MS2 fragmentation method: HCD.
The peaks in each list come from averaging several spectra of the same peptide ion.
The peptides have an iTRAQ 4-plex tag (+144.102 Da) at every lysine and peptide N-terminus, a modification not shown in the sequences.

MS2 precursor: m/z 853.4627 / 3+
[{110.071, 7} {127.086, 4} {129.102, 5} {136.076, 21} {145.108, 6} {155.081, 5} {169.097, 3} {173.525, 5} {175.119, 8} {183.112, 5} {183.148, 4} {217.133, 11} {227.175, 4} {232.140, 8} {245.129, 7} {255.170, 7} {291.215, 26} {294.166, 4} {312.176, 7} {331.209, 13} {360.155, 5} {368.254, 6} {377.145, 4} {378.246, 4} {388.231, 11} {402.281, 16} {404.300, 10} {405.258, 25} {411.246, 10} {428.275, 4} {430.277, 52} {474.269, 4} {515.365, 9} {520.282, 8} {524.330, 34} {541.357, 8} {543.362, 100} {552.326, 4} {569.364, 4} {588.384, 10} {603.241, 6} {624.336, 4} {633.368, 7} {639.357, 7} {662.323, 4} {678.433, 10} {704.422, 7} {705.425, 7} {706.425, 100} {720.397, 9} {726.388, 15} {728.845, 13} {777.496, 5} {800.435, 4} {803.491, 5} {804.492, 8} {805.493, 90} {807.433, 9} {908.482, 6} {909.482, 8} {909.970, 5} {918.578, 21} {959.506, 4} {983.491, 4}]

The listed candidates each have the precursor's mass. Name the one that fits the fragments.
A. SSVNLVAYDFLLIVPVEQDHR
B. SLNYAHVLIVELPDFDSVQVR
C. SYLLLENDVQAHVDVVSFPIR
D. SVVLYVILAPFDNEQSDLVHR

SVVLYVILAPFDNEQSDLVHR, labeled D.

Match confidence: very strong
Assigned peaks: 110.071 -> immonium H, 136.076 -> immonium Y, 145.108 -> whole tag, 169.097 -> AP internal, 175.119 -> y(1), 217.133 -> PF-CO internal, 227.175 -> IL internal, 232.140 -> b(1), 245.129 -> PF internal, 294.166 -> y(2)-H2O, 312.176 -> y(2), 331.209 -> b(2), 360.155 -> PFD internal, 377.145 -> FDN internal, 402.281 -> a(3), 411.246 -> y(3), 430.277 -> b(3), 515.365 -> a(4), 524.330 -> y(4), 543.362 -> b(4), 603.241 -> PFDNE internal, 639.357 -> y(5), 678.433 -> a(5), 706.425 -> b(5), 726.388 -> y(6), 728.845 -> y(12)++, 777.496 -> a(6), 805.493 -> b(6), 918.578 -> b(7), 983.491 -> y(8)